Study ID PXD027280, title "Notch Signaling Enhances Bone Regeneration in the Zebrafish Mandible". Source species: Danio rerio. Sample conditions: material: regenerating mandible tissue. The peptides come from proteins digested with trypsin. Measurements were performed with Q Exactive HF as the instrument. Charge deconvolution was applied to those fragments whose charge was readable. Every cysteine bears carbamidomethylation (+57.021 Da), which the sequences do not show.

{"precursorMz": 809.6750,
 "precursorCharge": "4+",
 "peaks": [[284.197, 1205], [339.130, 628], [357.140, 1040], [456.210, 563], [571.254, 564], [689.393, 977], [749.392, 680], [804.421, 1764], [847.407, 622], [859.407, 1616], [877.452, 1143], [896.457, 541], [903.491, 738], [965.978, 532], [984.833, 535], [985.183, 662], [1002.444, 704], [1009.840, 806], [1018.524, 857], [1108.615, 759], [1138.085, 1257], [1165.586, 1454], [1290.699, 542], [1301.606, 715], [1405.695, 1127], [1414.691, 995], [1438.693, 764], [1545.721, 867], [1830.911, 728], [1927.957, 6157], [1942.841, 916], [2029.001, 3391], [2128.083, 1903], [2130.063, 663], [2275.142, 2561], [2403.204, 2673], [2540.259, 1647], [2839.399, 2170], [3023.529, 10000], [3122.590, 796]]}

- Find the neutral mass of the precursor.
  3234.671 Da, where the mass equals 4 times (m/z − 1.00728).

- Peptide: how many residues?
  It has 29 residues.

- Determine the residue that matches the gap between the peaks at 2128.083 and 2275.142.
  The residue matching the gap of 147.059 is phenylalanine (F), residue mass 147.068.

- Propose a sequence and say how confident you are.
  IVALAVEHQFVTPLTAMLVESNEEGRPER [0.99]

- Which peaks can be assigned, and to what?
  284.20 b(3); 859.41 y(15)²⁺; 984.83 y(26)³⁺; 1108.62 b(10); 1138.09 y(20)²⁺; 1301.61 y(11); 1414.69 y(12); 1545.72 y(13); 1830.91 y(16); 1927.96 y(17); 2029.00 y(18); 2128.08 y(19); 2275.14 y(20); 2403.20 y(21); 2540.26 y(22); 2839.40 y(25); 3023.53 y(27); 3122.59 y(28)